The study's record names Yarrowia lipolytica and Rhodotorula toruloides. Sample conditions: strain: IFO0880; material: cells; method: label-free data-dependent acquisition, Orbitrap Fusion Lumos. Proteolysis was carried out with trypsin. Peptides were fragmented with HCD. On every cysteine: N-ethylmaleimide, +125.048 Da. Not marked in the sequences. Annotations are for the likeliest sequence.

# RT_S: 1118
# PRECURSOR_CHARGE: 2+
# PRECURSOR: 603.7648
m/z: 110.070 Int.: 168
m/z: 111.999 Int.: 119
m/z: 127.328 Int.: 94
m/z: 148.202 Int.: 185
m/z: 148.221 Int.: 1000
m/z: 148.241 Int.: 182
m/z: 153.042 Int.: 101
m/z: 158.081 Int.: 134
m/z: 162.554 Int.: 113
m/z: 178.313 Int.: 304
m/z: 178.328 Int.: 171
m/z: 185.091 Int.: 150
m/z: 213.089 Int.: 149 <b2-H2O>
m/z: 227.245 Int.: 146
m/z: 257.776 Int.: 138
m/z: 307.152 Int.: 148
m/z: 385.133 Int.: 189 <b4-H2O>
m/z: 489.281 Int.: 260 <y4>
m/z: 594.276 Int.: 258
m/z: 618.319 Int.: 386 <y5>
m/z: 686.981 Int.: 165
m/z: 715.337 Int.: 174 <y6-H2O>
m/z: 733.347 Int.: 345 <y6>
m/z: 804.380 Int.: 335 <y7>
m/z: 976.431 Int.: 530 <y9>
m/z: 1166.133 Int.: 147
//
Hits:
  ETGDADESLNR	0.99
Precursor error: -0.8 ppm | Bond coverage: 5 of 10 | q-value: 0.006 | Neutral mass: 1205.515 Da | Order not fixed by the main ion series: E1-T2, G3-D4, S8-R11